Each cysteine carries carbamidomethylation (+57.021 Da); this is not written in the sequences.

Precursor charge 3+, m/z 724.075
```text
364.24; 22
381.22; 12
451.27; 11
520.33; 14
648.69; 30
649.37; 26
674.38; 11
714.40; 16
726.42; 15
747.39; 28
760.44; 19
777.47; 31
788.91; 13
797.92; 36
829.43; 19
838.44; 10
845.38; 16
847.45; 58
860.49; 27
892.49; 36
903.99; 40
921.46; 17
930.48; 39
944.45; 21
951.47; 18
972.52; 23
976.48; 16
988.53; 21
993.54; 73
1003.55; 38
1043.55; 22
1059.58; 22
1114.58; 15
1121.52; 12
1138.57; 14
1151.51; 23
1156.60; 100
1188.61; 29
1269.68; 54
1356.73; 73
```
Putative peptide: LLHIVTHSLYTDKEVFVR (secure)
PTMs: none
Backbone bonds with an ion: 13 of 17
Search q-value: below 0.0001
Species: Toxoplasma gondii
Precursor neutral mass: 2169.203 Da
Fragment ions:
```text
364.24; 22 b3
381.22; 12 ?
451.27; 11 b8++
520.33; 14 y4
648.69; 30 y16+++
649.37; 26 y5
674.38; 11 ?
714.40; 16 ?
726.42; 15 ?
747.39; 28 y12++
760.44; 19 y6-NH3
777.47; 31 y6
788.91; 13 y13-H2O++
797.92; 36 y13++
829.43; 19 ?
838.44; 10 y14-H2O++
845.38; 16 ?
847.45; 58 y14++
860.49; 27 ?
892.49; 36 y7
903.99; 40 y15++
921.46; 17 ?
930.48; 39 ?
944.45; 21 ?
951.47; 18 ?
972.52; 23 y16++
976.48; 16 ?
988.53; 21 ?
993.54; 73 y8
1003.55; 38 ?
1043.55; 22 ?
1059.58; 22 ?
1114.58; 15 ?
1121.52; 12 ?
1138.57; 14 y9-H2O
1151.51; 23 ?
1156.60; 100 y9
1188.61; 29 ?
1269.68; 54 y10
1356.73; 73 y11
```

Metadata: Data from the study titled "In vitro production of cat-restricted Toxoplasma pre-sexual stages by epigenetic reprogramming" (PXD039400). The study covers Homo sapiens and Toxoplasma gondii RH. For digestion, trypsin was used. Instrument of acquisition: Q Exactive HF.